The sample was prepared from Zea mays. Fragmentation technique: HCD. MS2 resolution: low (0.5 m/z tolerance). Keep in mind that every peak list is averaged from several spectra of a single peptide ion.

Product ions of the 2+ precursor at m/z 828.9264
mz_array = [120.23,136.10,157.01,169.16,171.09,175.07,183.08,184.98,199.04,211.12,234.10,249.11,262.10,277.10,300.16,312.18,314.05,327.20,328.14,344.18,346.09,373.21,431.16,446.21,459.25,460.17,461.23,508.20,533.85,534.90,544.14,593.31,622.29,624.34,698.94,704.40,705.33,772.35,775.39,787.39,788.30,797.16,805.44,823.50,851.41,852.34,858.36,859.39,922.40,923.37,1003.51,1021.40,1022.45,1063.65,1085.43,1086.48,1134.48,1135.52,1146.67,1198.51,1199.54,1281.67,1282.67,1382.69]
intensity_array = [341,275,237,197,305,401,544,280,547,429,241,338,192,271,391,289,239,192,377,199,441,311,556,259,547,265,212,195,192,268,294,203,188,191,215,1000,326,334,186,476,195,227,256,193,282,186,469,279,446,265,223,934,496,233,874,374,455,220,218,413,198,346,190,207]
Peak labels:
* 175.07 = y1 +R
* 373.21 = y3 +PT
* 704.40 = y6 +PFS
* 851.41 = y7 +M[+15.9949]
* 922.40 = y8 +A
* 1085.43 = y9 +Y
* 1198.51 = y10 +L
* 772.35 = y13(2+) +PTF
* 211.12 = b2 +IP
* 312.18 = b3 +T
* 459.25 = b4 +F
* 157.01 = y1-H2O
* 183.08 = a2
* 120.23 = F immonium
* 136.10 = Y immonium
* 705.33 = y6 isotope
* 852.34 = y7 isotope
* 923.37 = y8 isotope
* 1086.48 = y9 isotope
* 1199.54 = y10 isotope
First choice: IPTFLYAM[+15.9949]PFSPTR
Confidence: very high, 99%
Molecular formula: C79H117N17O20S | Share of listed intensity explained: 38%